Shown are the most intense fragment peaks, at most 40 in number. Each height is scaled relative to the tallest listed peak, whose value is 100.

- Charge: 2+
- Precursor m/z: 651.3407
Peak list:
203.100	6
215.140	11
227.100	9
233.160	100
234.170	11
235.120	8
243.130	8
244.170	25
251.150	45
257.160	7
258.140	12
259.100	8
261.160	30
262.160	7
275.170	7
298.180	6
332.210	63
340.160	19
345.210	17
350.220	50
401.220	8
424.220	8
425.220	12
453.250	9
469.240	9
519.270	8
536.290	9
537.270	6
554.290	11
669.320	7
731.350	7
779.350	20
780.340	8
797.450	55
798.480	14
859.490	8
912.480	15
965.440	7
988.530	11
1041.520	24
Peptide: FLEDPNQLTPK (confidence 99%)
Modified residues: none; Theoretical neutral mass: 1300.6663 Da; Error: +0.4 ppm; Cleavages seen: 4 of 10; Species: Rattus norvegicus; Measured neutral mass: 1300.667 Da; Stretches of unproven order: F1-L2, P5-L8, T9-K11
Identified fragments:
261.160,b_2
340.160,internal PNQ
345.210,y_3
554.290,internal PNQLT
797.450,y_7
912.480,y_8
1041.520,y_9

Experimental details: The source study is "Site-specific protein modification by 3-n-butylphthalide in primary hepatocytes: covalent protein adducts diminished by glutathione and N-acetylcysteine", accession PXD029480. The sample was obtained from Rattus norvegicus. The study compares the hepatotoxicity of 3-n-butylphthalide and its major metabolites in primary human and rat hepatocytes, and maps covalent protein adducts formed by the reactive metabolite 3-OH-NBP. It also tests whether glutathione or N-acetylcysteine reduces these adducts. The single deposited run appears to be a control sample from rat hepatocytes. The protease used was trypsin. MS instrument: Q Exactive HF-X.